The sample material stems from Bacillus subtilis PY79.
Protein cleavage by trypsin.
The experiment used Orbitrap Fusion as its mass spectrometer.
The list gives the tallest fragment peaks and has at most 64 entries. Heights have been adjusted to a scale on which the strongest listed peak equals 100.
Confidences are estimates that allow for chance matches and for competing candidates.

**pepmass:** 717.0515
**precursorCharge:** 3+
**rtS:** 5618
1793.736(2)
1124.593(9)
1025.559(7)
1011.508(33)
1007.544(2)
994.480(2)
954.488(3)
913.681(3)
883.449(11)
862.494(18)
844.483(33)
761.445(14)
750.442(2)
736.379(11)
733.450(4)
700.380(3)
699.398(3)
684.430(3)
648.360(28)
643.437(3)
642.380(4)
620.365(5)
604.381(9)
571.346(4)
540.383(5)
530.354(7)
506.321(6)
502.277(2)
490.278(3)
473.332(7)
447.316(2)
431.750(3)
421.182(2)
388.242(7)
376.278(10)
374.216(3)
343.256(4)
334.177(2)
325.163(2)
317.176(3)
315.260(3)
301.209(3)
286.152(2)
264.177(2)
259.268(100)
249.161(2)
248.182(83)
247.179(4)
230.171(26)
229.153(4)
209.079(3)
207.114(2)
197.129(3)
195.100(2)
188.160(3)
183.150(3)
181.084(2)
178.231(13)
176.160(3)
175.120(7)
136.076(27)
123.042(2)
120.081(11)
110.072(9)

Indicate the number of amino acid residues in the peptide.
It contains 17 residues.

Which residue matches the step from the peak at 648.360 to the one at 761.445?
For a gap of 113.085, the match is leucine or isoleucine (L/I), with residue mass 113.084.

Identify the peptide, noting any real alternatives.
#1 [+229.1629]-ASPYLTYLGAFSFQAQR [near certain]

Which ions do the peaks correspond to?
{"175.120": "y1", "374.216": "y3", "502.277": "y4", "736.379": "y6", "883.449": "y7", "954.488": "y8", "1011.508": "y9", "1124.593": "y10", "301.209": "b1", "388.242": "b2", "648.360": "b4", "761.445": "b5", "862.494": "b6", "1025.559": "b7", "286.152": "y2-NH3", "994.480": "y9-NH3", "844.483": "b6-H2O", "1007.544": "b7-H2O", "620.365": "a4", "733.450": "a5", "334.177": "internal-YLG", "120.081": "immonium F", "136.076": "immonium Y", "230.171": "intact tag"}

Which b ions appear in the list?
b1, b2, b4, b5, b6 and b7.

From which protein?
Cortical fragment-lytic enzyme (sleL, P37531), residues 127 to 143 (shared; other genes: 1).